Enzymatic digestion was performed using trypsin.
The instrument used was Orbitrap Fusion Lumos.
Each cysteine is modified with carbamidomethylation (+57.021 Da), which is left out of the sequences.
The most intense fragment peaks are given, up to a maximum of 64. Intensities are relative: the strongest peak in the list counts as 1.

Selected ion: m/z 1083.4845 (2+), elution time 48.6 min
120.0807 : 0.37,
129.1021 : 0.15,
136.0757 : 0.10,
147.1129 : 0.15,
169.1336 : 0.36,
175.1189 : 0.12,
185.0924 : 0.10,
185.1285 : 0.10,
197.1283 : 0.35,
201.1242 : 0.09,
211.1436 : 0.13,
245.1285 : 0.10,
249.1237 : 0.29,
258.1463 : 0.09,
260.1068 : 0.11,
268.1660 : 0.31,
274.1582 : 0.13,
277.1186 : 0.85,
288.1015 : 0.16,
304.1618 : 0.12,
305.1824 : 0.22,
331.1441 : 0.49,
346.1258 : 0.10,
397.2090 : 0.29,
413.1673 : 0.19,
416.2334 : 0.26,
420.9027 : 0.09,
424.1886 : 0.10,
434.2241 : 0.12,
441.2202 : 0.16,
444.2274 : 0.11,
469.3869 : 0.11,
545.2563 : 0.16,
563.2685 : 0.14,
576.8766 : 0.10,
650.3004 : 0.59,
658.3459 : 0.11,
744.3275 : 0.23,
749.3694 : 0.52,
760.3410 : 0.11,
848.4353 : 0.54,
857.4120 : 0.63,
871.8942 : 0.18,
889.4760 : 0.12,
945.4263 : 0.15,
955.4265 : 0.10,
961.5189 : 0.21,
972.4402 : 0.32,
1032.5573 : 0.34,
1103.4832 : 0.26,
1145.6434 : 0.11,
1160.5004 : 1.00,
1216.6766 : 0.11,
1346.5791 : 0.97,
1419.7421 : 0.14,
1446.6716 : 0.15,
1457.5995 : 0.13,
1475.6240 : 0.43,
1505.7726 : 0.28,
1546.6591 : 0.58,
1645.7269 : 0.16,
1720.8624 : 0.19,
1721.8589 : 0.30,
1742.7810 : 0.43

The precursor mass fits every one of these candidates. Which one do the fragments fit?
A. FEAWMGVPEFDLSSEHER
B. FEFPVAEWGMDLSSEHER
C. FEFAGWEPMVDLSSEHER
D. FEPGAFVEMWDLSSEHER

(B)
The b and y ions that match come to 8 for A, 17 for B, 12 for C and 8 for D.

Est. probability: 99%
Ions assigned:
1160.5004 → y10
1346.5791 → y11
277.1186 → b2
857.4120 → y7
1546.6591 → y13
1475.6240 → y12
1742.7810 → y15
120.0807 → imm F
169.1336 → internal-PV-CO
197.1283 → internal-PV
972.4402 → y8
268.1660 → internal-PVA
249.1237 → a2
397.2090 → internal-PVAE
1103.4832 → y9
744.3275 → y6
871.8942 → y15^2
1645.7269 → y14
441.2202 → y3
945.4263 → y16^2
1457.5995 → y12-H2O
175.1189 → y1
304.1618 → y2
245.1285 → internal-FP
424.1886 → b3
201.1242 → internal-LS
Further peaks fit a co-eluting peptide: AAMGISQSSDALAIVVSEETGK [z=2] - y1 147.1129, y3 305.1824, b4 331.1441, y4 434.2241, b5 444.2274, y5 563.2685, y6 650.3004, y7 749.3694, y8 848.4353, y9 961.5189, y10 1032.5573, y11 1145.6434, y12 1216.6766, y15 1505.7726, y17 1720.8624